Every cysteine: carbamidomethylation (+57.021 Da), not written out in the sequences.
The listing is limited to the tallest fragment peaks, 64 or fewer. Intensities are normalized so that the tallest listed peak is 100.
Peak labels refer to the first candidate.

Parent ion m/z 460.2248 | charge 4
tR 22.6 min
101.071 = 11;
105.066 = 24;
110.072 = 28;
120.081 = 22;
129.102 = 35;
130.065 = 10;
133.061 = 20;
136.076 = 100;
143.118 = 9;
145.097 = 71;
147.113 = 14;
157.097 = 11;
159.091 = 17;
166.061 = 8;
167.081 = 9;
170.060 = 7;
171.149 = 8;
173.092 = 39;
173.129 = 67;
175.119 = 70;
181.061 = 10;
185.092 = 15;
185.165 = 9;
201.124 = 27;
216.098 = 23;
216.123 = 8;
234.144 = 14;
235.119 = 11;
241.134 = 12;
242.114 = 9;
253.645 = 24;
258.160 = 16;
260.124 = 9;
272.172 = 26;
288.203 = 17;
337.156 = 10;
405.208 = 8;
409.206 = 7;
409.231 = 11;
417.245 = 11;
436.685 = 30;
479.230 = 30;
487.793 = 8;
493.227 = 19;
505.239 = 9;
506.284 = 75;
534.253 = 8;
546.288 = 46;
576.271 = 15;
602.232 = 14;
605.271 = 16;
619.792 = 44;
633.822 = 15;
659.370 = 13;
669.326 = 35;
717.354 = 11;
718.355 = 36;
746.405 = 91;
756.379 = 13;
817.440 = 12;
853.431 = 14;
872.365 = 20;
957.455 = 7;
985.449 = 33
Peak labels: 175.119 = y1, 272.172 = y2, 409.231 = y3, 506.284 = y4, 253.645 = y4++, 756.379 = y6, 853.431 = y7, 602.232 = b5, 872.365 = b9, 436.685 = b9++, 985.449 = b10, 493.227 = b10++, 181.061 = b3-NH3++, 576.271 = b12-H2O++, 957.455 = a10, 101.071 = imm Q, 110.072 = imm H, 136.076 = imm Y
Proposed sequence: (pyro)-QEHSHVGGGLPSYPHPR (99%)
Molecular formula: C81H116N26O24
Theoretical neutral mass: 1836.8656 Da
Matched intensity: 35%
Cleavages seen: 8 of 16
Protein's organism: Mycobacterium tuberculosis
Measured neutral mass: 1836.870 Da
Residues the ladder does not order: Q1-H5, V6-G9, S12-Y13

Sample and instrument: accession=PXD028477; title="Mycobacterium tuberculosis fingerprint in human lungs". Organisms in this study: Homo sapiens and Mycobacterium tuberculosis H37Rv. Experimental condition: material: exhaled breath condensate; extract: total protein, trypsin digest. Digestion enzyme: trypsin. Acquisition was done on Q Exactive HF-X.